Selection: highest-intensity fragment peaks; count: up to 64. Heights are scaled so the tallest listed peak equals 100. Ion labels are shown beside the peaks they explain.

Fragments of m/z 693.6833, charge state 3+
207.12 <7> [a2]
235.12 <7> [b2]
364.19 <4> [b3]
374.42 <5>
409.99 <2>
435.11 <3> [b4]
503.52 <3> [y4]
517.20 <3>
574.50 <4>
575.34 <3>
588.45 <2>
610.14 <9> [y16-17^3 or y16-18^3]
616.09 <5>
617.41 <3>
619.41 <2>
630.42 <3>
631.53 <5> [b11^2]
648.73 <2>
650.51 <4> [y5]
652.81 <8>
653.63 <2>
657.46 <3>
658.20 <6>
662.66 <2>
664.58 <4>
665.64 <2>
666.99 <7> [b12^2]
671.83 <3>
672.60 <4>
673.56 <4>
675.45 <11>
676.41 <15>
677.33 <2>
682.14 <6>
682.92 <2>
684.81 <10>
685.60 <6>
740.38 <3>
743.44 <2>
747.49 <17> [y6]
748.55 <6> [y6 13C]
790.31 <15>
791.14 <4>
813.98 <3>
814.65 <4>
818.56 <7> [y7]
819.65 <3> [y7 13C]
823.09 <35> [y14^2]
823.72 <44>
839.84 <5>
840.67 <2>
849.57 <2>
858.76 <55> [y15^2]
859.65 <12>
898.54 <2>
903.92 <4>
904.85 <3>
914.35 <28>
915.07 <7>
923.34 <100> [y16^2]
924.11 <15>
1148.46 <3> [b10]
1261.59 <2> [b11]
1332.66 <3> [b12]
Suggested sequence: SFEAPEDEKDIAPFDLKK (0.99)
Error: +3.5 ppm; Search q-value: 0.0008; Residues the ladder does not order: S1-F2, P5-D10, D15-K18

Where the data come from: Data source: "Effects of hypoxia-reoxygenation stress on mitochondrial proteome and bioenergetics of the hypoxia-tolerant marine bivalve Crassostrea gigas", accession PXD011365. Organism: Magallana gigas. The digest was prepared with trypsin. Acquired with CID fragmentation. Low-resolution MS/MS; allow 0.5 m/z on fragment masses.